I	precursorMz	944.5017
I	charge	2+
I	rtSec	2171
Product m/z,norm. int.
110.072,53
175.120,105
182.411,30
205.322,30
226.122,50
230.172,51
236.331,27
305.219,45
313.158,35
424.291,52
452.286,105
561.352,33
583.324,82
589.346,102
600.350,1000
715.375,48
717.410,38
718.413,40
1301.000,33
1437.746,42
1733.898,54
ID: (+304.21)-FHQLDIDDPQSIR
Confidence: secure, 99%
PTMs: a TMTpro tag on the N-terminus | Calculated mass: 1886.9811 Da | Precursor error: +4.1 ppm | Share of listed intensity explained: 83% | Cleavages seen: 6 of 12 | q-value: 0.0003 | From protein: Carbonyl reductase [NADPH] 3 (Cbr3, Q8K354) | Organism: Mus musculus | Neutral mass: 1886.989 Da
Interpreted peaks: 175.120: y1 | 600.350: y5 | 715.375: y6 | 452.286: b1 | 589.346: b2 | 717.410: b3 | 583.324: y5-NH3 | 424.291: a1 | 561.352: a2 | 226.122: int. PQ | 110.072: imm H | 305.219: cleaved tag

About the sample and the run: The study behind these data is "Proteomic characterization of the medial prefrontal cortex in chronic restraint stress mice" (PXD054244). Organism of origin: Mus musculus. Sample conditions: material: medial prefrontal cortex. enzyme=trypsin. The experiment used Orbitrap Fusion Lumos as its mass spectrometer.